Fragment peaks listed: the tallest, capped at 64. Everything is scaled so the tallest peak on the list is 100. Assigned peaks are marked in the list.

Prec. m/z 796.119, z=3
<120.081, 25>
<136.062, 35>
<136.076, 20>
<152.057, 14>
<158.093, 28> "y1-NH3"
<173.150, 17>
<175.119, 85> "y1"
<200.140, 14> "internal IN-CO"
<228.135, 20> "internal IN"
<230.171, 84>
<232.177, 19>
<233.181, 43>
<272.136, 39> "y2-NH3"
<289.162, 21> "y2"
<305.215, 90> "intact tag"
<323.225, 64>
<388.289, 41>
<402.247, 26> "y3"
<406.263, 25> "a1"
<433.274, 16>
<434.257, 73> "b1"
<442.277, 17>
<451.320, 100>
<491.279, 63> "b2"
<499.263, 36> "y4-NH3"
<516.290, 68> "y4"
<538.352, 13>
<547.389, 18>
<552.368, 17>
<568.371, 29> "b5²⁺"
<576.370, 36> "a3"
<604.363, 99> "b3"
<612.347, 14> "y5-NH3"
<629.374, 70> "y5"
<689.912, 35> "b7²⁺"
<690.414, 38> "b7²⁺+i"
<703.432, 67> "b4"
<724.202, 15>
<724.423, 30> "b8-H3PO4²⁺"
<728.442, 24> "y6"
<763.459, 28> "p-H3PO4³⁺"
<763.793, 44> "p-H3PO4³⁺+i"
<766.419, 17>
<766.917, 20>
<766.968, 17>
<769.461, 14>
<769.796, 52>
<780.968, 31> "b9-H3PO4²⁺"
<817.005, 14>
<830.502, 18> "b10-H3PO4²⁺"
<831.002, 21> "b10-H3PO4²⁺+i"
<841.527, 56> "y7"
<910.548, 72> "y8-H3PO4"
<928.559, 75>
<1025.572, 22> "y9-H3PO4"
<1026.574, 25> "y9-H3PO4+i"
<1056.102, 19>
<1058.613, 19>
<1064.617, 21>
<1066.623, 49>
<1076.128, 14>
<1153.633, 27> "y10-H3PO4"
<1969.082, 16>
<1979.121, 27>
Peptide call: [TMTpro]-EGIVK[TMTpro]QDS[Phospho]LVINLNR
Certainty: very strong
Mods: a TMTpro tag on the N-terminus, a TMTpro tag on K5 and phosphorylation on S8
Elemental formula: C89[13C]14H179N24[15N]4O33P
Matched intensity: 60%
Bonds covered: 13 of 14
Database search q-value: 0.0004
Measured neutral mass: 2385.335 Da
Residues whose order the peaks leave open: Q6-D7

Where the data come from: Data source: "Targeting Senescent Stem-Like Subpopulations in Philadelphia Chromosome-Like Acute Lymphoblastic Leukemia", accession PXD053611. Source species: Mus musculus. Recorded for this sample: run type: fraction series; material: leukemia cells from xenograft; health: CRLF2-rearranged Ph-like B-cell acute lymphoblastic leukemia; treatment: ruxolitinib in vivo; extract: TiO2 phosphopeptide enrichment; mixed channels: ruxolitinib 0, 3, 7, 28, 56 days in two xenograft models; fraction: 11. Digestion was done with trypsin. MS/MS on Q Exactive HF, fragmentation by HCD.